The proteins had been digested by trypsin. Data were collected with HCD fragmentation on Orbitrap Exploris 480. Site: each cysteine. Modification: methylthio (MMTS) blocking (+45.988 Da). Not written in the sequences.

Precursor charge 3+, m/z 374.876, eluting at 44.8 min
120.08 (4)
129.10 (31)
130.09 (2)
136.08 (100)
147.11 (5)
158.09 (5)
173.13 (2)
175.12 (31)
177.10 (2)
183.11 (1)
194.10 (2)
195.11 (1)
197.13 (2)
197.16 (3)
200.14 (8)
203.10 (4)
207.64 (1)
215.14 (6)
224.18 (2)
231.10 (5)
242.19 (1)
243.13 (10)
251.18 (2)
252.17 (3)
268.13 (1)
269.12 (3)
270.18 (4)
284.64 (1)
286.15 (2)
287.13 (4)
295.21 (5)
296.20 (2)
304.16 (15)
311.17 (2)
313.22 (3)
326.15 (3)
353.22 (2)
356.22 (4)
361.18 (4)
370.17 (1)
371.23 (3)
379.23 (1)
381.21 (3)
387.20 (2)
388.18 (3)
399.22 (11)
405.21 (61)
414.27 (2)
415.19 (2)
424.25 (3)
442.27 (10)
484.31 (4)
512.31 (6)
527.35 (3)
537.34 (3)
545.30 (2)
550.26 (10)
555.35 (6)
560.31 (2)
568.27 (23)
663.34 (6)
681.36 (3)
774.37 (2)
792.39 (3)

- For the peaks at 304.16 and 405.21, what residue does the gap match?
  Observed 101.05, residue mass 101.05, matched to threonine (T).

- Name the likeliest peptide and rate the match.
  AKLELYTER (prob. 0.99)

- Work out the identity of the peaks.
  136.08 = immonium Y, 405.21 = y3, 175.12 = y1, 568.27 = y4, 304.16 = y2, 442.27 = b4, 243.13 = internal LE, 550.26 = y4-H2O, 200.14 = b2, 555.35 = b5, 215.14 = internal LE-CO, 663.34 = y5-H2O, 295.21 = b3-H2O, 158.09 = y1-NH3, 231.10 = internal TE, 203.10 = internal TE-CO, 484.31 = internal KLEL, 356.22 = internal LEL, 287.13 = y2-NH3, 792.39 = y6-H2O, 388.18 = y3-NH3, 424.25 = b4-H2O, 527.35 = a5, 313.22 = b3, 537.34 = b5-H2O, 681.36 = y5, 371.23 = internal KLE, 286.15 = y2-H2O, 387.20 = y3-H2O, 414.27 = a4, 353.22 = internal KLE-H2O, 296.20 = b3-NH3, 194.10 = y3-H2O++, 183.11 = b2-NH3, 242.19 = internal KL, 284.64 = y4++

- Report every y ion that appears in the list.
  y1, y2, y3, y4 and y5.

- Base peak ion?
  The peak at m/z 136.08 is the ion immonium Y, which here means the immonium ion of tyrosine.

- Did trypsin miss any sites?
  missed=1; after K2.